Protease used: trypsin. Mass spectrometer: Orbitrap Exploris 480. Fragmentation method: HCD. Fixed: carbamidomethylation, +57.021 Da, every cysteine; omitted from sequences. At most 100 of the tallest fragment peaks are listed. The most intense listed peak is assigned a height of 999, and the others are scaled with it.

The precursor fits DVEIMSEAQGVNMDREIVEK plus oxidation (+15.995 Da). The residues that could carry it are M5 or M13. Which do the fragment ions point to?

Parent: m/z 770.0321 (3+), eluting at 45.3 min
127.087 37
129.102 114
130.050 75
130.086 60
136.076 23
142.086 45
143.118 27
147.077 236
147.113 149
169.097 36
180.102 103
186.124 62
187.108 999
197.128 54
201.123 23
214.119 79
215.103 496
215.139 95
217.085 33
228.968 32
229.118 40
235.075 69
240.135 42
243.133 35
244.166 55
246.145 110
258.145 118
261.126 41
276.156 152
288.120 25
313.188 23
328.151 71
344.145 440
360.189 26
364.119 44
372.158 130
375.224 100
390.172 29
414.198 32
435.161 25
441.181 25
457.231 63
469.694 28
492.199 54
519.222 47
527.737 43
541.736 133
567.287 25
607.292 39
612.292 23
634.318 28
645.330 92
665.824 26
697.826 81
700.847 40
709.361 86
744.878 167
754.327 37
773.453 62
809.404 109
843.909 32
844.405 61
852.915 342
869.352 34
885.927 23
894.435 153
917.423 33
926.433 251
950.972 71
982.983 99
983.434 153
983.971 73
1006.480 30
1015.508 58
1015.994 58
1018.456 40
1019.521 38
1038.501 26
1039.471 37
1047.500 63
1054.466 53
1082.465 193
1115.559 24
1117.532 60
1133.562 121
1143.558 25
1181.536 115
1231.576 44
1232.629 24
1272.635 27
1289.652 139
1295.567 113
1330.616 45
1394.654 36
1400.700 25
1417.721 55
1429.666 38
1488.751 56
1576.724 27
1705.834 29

The ion evidence from y13(2+) at 744.878, y15(2+) at 852.915 and y11 at 1289.652 matches a modified M5 and not a modification on M13. The modification is on M5: DVEIM[Oxidation]SEAQGVNMDREIVEK.

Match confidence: secure, 99%
Annotation: a2 (187.108) | b2 (215.103) | b3 (344.145) | y15(2+) (852.915) | y16(2+) (926.433) | y13(2+) (744.878) | y16-64(2+) (894.435) | y2 (276.156) | y1 (147.113) | y11 (1289.652) | int EIM[Oxidation]-18 (372.158) | y9 (1133.562) | y2-18 (258.145) | y1-18 (129.102) | y14(2+) (809.404) | y3 (375.224) | y17(2+) (982.983) | int EI-28 (215.139) | y11(2+) (645.330) | y12(2+) (709.361) | int VN (214.119) | y17-64(2+) (950.972) | int M[Oxidation]S (235.075) | y18(2+) (1047.500) | b4 (457.231) | int VN-28 (186.124) | y6 (773.453) | y15-17(2+) (844.405) | y1-17 (130.086) | y13 (1488.751) | y12 (1417.721) | int M[Oxidation]SE (364.119) | int IM[Oxidation] (261.126) | int VE (229.118) | y12-17(2+) (700.847) | y8 (1019.521) | int EI (243.133) | y16-18(2+) (917.423) | y15-18(2+) (843.909) | int EIM[Oxidation] (390.172) | y11-17 (1272.635) | y18-18(2+) (1038.501) | int SEA (288.120) | y9(2+) (567.287) | y10 (1232.629) | y9-18 (1115.559) | int VE-28 (201.123)